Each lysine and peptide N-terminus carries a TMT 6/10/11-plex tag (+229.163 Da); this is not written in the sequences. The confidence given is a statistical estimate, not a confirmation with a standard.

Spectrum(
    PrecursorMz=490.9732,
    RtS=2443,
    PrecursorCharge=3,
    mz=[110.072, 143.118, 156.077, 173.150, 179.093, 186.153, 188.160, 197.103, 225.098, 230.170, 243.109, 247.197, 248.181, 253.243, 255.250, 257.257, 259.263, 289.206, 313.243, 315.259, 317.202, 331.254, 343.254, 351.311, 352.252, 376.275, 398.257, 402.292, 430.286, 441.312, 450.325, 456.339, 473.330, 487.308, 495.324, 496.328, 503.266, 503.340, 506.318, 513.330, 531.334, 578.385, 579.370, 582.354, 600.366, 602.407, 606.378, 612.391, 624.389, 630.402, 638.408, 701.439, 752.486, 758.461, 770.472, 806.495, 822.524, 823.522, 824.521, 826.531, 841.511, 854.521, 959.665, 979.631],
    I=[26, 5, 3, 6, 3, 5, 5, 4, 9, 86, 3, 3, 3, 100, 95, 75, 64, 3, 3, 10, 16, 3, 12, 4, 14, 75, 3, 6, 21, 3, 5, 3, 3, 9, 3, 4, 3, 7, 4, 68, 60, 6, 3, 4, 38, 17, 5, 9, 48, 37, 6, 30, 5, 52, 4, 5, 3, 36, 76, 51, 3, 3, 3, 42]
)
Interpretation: SLTVAGISHK
Assignment confidence: almost certain
PTMs: only the fixed ones
Elemental formula: C60[13C]8H117N15[15N]2O18
Mass error: +0.4 ppm
Protein match: glycine--tRNA ligase (KIW84_036266, A0A9D4Y4F8)
Location: 629-638
Species: Pisum sativum
Measured neutral mass: 1469.898 Da
Order taken from the database: none
Annotated peaks: [(110.072, "H immonium"), (230.170, "intact tag"), (289.206, "a1+"), (317.202, "b1+"), (376.275, "y1+"), (402.292, "a2+"), (430.286, "b2+"), (495.324, "y2-H2O+"), (503.340, "a3+"), (513.330, "y2+"), (531.334, "b3+"), (582.354, "y3-H2O+"), (600.366, "y3+"), (602.407, "a4+"), (612.391, "b4-H2O+"), (630.402, "b4+"), (701.439, "b5+"), (758.461, "b6+"), (770.472, "y5+"), (841.511, "y6+")]

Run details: Sample organism: Lathyrus oleraceus subsp. oleraceus. Conditions of this sample: material: seed protein isolate. Proteins were cut into peptides with trypsin. Instrument | Q Exactive.